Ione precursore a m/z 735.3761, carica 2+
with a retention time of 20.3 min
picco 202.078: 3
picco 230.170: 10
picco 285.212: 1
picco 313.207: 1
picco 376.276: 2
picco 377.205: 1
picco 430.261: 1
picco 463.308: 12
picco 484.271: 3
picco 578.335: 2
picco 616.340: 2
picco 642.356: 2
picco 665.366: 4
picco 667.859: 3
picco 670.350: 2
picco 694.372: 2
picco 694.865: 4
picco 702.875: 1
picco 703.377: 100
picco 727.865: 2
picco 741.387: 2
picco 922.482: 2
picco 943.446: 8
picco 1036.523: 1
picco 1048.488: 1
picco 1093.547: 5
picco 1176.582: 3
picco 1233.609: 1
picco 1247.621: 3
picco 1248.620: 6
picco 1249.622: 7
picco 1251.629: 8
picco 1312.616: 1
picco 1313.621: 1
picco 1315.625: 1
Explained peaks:
376.28  y1
463.31  y2
578.34  y3
665.37  y4
922.48  y6
1036.52  y7
1093.55  y8
377.21  b1
484.27  b3-CH4SO
670.35  b4-CH4SO
741.39  b5-CH4SO
943.45  b7-CH4SO
703.38  prec-CH4SO++
230.17  whole tag
Proposed sequence: (+229.16)-M(+15.99)GNWASDSK(+229.16)
Match confidence: high, 90%
Mods: a TMT 6/10/11-plex tag on the N-terminus, oxidation on M1 and a TMT 6/10/11-plex tag on K9
Molecular formula: C57[13C]8H102N14[15N]2O20S
Explained intensity: 73%
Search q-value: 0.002
Protein match: Isocitrate dehydrogenase [NADP] (AOB46_01205, A0A0N0IXX7)
Order not fixed by the main ion series: W4-A5

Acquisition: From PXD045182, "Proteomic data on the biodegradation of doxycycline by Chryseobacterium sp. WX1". The sample was taken from Chryseobacterium sp. P567. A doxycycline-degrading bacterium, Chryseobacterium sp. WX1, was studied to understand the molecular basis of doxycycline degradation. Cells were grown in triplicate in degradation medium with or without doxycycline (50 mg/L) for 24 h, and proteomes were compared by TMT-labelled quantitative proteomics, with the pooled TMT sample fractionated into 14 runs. Experimental condition: strain: WX1; material: cells; time: 24 h; medium: doxycycline degradation medium. Protease for the digest: trypsin. The mass spectrometer used was Orbitrap Exploris 480, with HCD as the fragmentation method.